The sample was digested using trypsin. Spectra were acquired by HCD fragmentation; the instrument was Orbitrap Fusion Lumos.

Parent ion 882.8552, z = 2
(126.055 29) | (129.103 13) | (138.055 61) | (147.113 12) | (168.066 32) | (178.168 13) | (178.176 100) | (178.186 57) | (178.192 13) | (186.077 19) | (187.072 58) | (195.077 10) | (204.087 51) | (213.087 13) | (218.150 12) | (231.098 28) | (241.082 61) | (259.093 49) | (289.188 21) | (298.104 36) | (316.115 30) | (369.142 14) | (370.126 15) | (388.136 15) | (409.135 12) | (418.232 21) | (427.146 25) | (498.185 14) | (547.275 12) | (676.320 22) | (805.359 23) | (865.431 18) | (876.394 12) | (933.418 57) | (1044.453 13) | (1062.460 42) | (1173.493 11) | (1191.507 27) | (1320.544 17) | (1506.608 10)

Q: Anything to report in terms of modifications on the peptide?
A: Negative.

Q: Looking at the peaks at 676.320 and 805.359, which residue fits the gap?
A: A difference of 129.039 is observed; it matches glutamate (E), residue mass 129.043.

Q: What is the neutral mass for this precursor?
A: 1763.696 Da. Working: subtract the proton mass 1.00728 from the m/z, then multiply by 2.

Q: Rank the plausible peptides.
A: EEGEEEEGAEEEEAAK
Certainty: firm, 99%

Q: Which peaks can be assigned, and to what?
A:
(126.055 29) unknown | (129.103 13) y1-H2O+ | (138.055 61) unknown | (147.113 12) y1+ | (168.066 32) unknown | (178.168 13) unknown | (178.176 100) unknown | (178.186 57) unknown | (178.192 13) unknown | (186.077 19) unknown | (187.072 58) int(EG) | (195.077 10) unknown | (204.087 51) unknown | (213.087 13) unknown | (218.150 12) y2+ | (231.098 28) a2+ | (241.082 61) b2-H2O+ | (259.093 49) b2+ | (289.188 21) y3+ | (298.104 36) b3-H2O+ | (316.115 30) b3+ | (369.142 14) unknown | (370.126 15) int(EEE-H2O) | (388.136 15) int(EEE) | (409.135 12) unknown | (418.232 21) y4+ | (427.146 25) b4-H2O+ | (498.185 14) unknown | (547.275 12) y5+ | (676.320 22) y6+ | (805.359 23) y7+ | (865.431 18) unknown | (876.394 12) y8+ | (933.418 57) y9+ | (1044.453 13) y10-H2O+ | (1062.460 42) y10+ | (1173.493 11) y11-H2O+ | (1191.507 27) y11+ | (1320.544 17) y12+ | (1506.608 10) y14+

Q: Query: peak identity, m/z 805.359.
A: It is y7+ at m/z 805.359: the last 7 residues (EEEEAAK), charge 1+.

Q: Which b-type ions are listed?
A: b2 and b3.

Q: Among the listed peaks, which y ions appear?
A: y1, y2, y3, y4, y5, y6, y7, y8, y9, y10, y11, y12 and y14.